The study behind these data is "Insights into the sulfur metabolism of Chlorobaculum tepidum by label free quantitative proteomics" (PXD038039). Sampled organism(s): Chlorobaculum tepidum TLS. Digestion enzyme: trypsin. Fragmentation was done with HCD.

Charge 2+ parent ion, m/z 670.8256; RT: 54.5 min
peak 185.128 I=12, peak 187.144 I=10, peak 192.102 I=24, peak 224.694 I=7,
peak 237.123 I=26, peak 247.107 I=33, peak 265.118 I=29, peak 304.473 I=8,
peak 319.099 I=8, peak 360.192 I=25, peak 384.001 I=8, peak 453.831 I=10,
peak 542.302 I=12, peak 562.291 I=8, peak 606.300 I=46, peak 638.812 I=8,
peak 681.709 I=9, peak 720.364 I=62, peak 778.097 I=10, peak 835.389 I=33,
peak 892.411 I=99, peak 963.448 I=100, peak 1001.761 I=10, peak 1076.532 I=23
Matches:
1) YTIAGN(deam)GTGTTGAR - 90%
Theoretical neutral mass: 1339.6368 Da
Precursor error: -0.1 ppm
Measured neutral mass: 1339.637 Da
Order not fixed by the main ion series: Y1-T2, G7-T8, G9-R14
Labelled peaks: y11 (963.448); y10 (892.411); y8 (720.364); y9 (835.389); b2-H2O (247.107); b2 (265.118); a2 (237.123); b3-H2O (360.192); y12 (1076.532); internal-IA (185.128); y6 (562.291)